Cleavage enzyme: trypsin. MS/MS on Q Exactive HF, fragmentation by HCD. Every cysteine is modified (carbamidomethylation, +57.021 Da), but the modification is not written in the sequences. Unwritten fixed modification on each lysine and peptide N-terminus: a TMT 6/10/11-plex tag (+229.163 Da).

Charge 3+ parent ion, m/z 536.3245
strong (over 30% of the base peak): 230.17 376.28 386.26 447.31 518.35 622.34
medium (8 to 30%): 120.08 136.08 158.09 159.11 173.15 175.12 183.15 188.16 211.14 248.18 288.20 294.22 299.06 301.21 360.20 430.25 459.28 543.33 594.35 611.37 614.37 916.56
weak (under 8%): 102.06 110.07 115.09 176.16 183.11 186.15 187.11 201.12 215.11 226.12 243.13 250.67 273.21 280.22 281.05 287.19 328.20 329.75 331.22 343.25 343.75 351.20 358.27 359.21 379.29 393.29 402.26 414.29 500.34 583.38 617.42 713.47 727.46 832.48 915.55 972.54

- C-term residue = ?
  K, that is, lysine.

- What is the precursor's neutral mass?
  Mass (neutral) 1605.952 Da, computed as (m/z − 1.00728) × 3.

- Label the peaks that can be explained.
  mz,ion
376.28,y1
447.31,y2
518.35,y3
617.42,y4
301.21,b1
402.26,b2
459.28,b3
622.34,b4
832.48,b6
358.27,y1-H2O
500.34,y3-H2O
972.54,b8-H2O
273.21,a1
594.35,a4
136.08,immonium Y
230.17,intact tag

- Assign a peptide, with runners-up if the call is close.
  ATGYPLASVAAK
Probability: 99%
Close rivals: none

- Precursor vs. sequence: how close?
  The deviation from the calculated m/z of 536.3238 is +1.3 ppm.